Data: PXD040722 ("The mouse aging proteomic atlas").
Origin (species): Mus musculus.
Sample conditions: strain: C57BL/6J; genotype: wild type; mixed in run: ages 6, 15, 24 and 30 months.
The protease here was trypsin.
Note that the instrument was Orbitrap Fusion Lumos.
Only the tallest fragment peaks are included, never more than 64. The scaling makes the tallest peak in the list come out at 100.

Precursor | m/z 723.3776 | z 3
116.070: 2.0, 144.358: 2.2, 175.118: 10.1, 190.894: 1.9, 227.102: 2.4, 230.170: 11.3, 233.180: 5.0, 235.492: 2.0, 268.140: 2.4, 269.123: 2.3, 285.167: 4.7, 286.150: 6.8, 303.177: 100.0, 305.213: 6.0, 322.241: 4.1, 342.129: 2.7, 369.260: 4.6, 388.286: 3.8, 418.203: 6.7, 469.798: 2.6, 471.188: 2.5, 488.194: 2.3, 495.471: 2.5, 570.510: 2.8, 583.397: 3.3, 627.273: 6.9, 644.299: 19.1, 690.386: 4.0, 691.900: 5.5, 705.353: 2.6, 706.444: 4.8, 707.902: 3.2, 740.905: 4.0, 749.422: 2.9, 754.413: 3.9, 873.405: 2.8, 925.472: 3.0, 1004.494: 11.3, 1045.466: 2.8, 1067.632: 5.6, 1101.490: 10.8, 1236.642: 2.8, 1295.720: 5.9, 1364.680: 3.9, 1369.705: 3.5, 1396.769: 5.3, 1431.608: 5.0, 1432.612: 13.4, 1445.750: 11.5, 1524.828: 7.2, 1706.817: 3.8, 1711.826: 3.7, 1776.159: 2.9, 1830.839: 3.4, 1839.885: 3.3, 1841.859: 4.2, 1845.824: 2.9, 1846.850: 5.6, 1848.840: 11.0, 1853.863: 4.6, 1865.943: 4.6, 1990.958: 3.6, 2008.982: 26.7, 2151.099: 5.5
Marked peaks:
y1 +R	175.118
y2 +Q	303.177
y3 +D	418.203
y5 +PE	644.299
y7 +TQ	873.405
y10 +GGN	1101.490
y13 +SNE	1431.608
b1^2 +[+304.2071]-K[+304.2071]	369.260
b3^2 +SN	469.798
b4 +E	1067.632
b7 +GGN	1295.720
b8 +T	1396.769
b9 +Q	1524.828
b12 +PED	1865.943
y2-H2O	285.167
y2-NH3	286.150
y5-NH3	627.273
int(PE)	227.102
int(PED)	342.129
whole tag	305.213
Sequence: [+304.2071]-K[+304.2071]SNEGGNTQPEDQR
Certainty: 99%
Molecular formula: C76[13C]14H148N24[15N]4O33
Bonds covered: 9 of 13
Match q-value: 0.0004